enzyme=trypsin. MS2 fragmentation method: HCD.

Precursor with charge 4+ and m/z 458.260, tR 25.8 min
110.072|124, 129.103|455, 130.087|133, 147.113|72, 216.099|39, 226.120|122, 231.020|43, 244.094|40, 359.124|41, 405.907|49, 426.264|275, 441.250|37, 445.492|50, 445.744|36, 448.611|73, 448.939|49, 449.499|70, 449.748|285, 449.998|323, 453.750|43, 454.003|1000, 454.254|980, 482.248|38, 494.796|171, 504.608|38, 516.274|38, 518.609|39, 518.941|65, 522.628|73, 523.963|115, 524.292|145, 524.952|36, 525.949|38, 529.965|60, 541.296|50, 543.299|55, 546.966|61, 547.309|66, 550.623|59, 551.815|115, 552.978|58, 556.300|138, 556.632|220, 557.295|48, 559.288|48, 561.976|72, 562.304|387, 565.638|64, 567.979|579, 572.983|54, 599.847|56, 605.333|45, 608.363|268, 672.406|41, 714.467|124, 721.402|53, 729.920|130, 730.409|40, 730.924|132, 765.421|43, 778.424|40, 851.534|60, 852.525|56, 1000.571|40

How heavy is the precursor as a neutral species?
Take the m/z, subtract 1.00728, multiply what remains by 4, and you get 1829.011 Da.

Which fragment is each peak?
147.11 y1; 714.47 y6; 851.53 y7; 426.26 y7^2; 494.80 y8^2; 551.82 y9^2; 608.36 y10^2; 405.91 y10^3; 672.41 y11^2; 448.61 y11^3; 729.92 y12^2; 529.97 y13^3; 567.98 y14^3; 561.98 b14^3; 129.10 y1-18; 130.09 y1-17; 543.30 y9-17^2; 599.85 y10-17^2; 721.40 y12-17^2; 226.12 b2-17; 453.75 precursor-18^4; 454.00 precursor-17^4; 216.10 int(NE-28); 244.09 int(NE); 359.12 int(NED); 559.29 int(HHQR); 110.07 H immonium; 454.25 precursor-17^4 M+1

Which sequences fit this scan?
- KNEDKLNHHQRIGLK: 0.99

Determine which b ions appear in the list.
b14.

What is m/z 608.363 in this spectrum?
Ion: y10^2. m/z: 608.363. Corresponds to the last 10 residues (LNHHQRIGLK), charge 2+.